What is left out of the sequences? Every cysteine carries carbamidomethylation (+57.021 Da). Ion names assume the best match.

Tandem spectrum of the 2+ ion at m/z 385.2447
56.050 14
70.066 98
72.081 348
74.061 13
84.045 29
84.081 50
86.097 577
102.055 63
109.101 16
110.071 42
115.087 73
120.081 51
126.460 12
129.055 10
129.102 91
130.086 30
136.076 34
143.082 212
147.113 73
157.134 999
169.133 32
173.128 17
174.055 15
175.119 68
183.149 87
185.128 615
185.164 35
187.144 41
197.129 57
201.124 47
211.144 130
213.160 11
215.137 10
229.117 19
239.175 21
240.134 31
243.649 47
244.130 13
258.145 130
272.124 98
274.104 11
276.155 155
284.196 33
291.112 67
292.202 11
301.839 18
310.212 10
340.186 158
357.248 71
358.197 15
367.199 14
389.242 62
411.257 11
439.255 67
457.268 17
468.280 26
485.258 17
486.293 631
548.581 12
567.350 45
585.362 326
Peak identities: 147.113 y(1) +K | 276.155 y(2) +E | 389.242 y(3) +L | 486.293 y(4) +P | 243.649 y(4)²⁺ | 585.362 y(5) +V | 185.128 b(2) +AI | 284.196 b(3) +V | 129.102 y(1)-H2O | 130.086 y(1)-NH3 | 258.145 y(2)-H2O | 468.280 y(4)-H2O | 567.350 y(5)-H2O | 157.134 a(2) | 169.133 int(VP-CO) | 183.149 int(PL-CO) | 185.164 int(IV-CO) | 197.129 int(VP) | 211.144 int(PL) | 213.160 int(IV) | 310.212 int(IVP) | 340.186 int(PLE) | 439.255 int(VPLE) | 70.066 imm P | 72.081 imm V | 84.045 imm E-H2O | 84.081 imm K-NH3 | 86.097 imm L/I | 102.055 imm E
Leading candidate: AIVPLEK [confident, 98%]
Modified residues: none; Calculated mass: 768.4745 Da; Intensity explained: 82%; Bonds covered: 5 of 6; Protein: Phosphoacetylglucosamine mutase (SMACR_05188, A0A8S8ZSI7); Neutral mass: 768.475 Da

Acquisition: The sample originates from Sordaria macrospora. Conditions of this sample: strain: R19027 (wild type); genotype: wild type; genome: PRJNA391581; material: mycelium; time: 7 days; medium: BMM liquid medium; method: trypsin digestion, pH 8. Cleavage enzyme: trypsin.